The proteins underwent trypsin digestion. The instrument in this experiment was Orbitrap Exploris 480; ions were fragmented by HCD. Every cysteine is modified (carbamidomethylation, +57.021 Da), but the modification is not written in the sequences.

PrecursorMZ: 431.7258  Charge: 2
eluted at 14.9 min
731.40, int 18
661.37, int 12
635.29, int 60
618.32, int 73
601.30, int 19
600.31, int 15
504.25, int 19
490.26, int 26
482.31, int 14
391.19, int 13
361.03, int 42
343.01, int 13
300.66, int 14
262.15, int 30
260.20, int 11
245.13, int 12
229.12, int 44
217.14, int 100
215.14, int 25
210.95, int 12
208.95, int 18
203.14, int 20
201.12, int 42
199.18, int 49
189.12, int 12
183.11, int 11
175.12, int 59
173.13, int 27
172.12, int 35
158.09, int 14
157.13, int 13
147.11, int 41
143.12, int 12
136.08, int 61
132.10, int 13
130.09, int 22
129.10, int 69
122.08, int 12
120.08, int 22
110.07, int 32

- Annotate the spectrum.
  175.12 y1+ +R | 262.15 y2+ +S | 391.19 y3+ +E | 490.26 y4+ +V | 618.32 y5+ +Q | 731.40 y6+ +I | 245.13 b2+ +MI | 601.30 b5+ +QVE | 158.09 y1-NH3+ | 600.31 y5-H2O+ | 300.66 y5-H2O++ | 217.14 a2+

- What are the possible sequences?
  MIQVESR
How sure: 99%